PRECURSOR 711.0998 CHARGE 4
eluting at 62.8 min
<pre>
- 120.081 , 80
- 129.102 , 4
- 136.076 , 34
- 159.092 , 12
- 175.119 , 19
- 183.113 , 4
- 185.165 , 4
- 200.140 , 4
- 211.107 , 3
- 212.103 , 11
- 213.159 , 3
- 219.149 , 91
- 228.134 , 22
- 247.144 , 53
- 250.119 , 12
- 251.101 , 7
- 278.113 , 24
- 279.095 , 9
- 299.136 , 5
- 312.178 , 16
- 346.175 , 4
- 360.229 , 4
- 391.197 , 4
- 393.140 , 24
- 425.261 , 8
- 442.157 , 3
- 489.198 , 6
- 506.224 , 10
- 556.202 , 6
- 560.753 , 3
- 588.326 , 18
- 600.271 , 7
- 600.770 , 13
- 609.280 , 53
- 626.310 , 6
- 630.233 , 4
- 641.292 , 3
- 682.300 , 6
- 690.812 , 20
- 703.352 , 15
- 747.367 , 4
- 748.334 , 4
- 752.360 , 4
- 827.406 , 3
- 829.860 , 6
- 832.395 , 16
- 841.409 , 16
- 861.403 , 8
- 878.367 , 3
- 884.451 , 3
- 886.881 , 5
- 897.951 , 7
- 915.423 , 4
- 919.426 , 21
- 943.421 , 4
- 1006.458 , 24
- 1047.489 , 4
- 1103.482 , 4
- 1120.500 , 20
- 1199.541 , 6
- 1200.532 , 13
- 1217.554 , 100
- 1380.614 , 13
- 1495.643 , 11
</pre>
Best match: RLEEDRHSIDITSELWNDELQSR [high, 90%]
Mass error: +0.4 ppm
Cleavages seen: 6 of 22
Stretches of unproven order: R1-D10, I11-E14, D18-S22
Ions assigned: Imm-W 159.09, y1 175.12, b6-H2O++ 391.20, b10++ 626.31, y6 747.37, b14-H2O++ 832.40, b14++ 841.41, y7 861.40, b15++ 897.95, b7-NH3 919.43, b8-NH3 1006.46, y8 1047.49

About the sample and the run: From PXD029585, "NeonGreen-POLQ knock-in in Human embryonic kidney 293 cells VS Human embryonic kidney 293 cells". The sample was taken from Homo sapiens. Sample conditions: strain: HEK-293T; material: nuclear extract; extract: mNeonGreen-Trap immunoprecipitation. Proteolytic enzyme: trypsin. The instrument in this experiment was Orbitrap Exploris 480; ions were fragmented by HCD.